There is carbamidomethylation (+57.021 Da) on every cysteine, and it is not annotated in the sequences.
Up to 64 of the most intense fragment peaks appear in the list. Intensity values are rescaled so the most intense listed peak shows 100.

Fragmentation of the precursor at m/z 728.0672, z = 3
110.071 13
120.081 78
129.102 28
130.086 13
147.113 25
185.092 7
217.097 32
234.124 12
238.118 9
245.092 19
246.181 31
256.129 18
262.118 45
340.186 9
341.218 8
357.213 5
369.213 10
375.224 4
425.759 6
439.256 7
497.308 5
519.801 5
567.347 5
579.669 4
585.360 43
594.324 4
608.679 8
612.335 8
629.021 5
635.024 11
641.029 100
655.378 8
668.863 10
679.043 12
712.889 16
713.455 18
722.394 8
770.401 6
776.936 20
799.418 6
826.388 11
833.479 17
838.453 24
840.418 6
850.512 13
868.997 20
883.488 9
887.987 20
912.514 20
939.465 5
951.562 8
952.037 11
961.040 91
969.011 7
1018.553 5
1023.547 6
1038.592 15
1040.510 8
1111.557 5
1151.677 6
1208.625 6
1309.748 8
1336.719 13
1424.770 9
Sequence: FNPSALKDSALSTHKPIEVK [0.99]
Molecular formula: C98H160N26O30 | Calculated monoisotopic mass: 2181.1794 Da | Error: +0.2 ppm | Bonds covered: 17 of 19 | Residues the ladder does not order: S9-A10, P16-I17
Ion assignments:
imm H	110.071
imm F	120.081
y1-H2O	129.102
y1-NH3	130.086
y1	147.113
int(PS)	185.092
a2	234.124
int(PSA-H2O)	238.118
b2-NH3	245.092
y2	246.181
int(PSA)	256.129
b2	262.118
int(PIE)	340.186
y3-H2O	357.213
int(PSAL)	369.213
y3	375.224
y7^2	425.759
int(PIEV)	439.256
int(PSALK)	497.308
y9^2	519.801
y5-H2O	567.347
y5	585.360
y17^3	608.679
int(PSALKD)	612.335
y18^3	641.029
y12^2	655.378
y19^3	679.043
y13^2	712.889
y6	713.455
precursor-NH3^3	722.394
y14^2	776.936
b15^2	799.418
y15^2	833.479
y7	850.512
y16^2	868.997
y17^2	912.514
y8	951.562
y18-H2O^2	952.037
y18^2	961.040
b18^2	969.011
y9	1038.592
y10	1151.677
y12	1309.748
y13	1424.770

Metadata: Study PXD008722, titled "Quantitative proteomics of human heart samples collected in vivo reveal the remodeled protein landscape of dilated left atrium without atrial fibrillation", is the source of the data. Organism of origin: Homo sapiens. The digestion used trypsin. Fragmentation by HCD; spectra measured on Q Exactive.